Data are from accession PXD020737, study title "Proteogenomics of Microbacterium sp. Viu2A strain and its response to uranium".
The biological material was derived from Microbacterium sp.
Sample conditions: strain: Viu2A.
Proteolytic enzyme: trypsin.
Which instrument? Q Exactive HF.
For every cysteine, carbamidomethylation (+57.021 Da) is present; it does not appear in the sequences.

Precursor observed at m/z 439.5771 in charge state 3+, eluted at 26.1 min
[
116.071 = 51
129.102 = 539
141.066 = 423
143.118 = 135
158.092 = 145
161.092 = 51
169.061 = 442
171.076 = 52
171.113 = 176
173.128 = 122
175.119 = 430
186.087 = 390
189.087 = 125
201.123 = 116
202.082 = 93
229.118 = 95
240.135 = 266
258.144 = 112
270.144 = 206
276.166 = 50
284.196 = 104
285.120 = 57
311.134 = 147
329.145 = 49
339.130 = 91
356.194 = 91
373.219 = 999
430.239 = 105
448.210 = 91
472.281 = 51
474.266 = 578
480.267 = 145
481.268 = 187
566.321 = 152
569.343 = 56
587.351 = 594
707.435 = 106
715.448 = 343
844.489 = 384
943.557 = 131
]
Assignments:
| m/z | ion |
|---|---|
| 175.12 | y1 +R |
| 276.17 | y2 +T |
| 373.22 | y3 +P |
| 474.27 | y4 +T |
| 587.35 | y5 +L |
| 715.45 | y6 +K |
| 844.49 | y7 +E |
| 943.56 | y8 +V |
| 472.28 | y8(2+) |
| 566.32 | y10(2+) +ST |
| 186.09 | b2 +AN |
| 356.19 | y3-NH3 |
| 569.34 | y5-H2O |
| 169.06 | b2-NH3 |
| 158.09 | a2 |
| 161.09 | int(ST-CO) |
| 171.08 | int(ST-H2O) |
| 173.13 | int(TV-CO) |
| 189.09 | int(ST) |
| 201.12 | int(TV) |
| 202.08 | int(NS) |
| 229.12 | int(VE) |
| 240.14 | int(EK-H2O) |
| 258.14 | int(EK) |
First choice: ANSTVEKLTPTR
P(correct): 0.99
Mods: none
Calculated monoisotopic mass: 1315.7096 Da
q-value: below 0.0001
From protein: Trigger factor (tig, A0AAD3X5Z6)
Residues: 2-13
Neutral mass: 1315.709 Da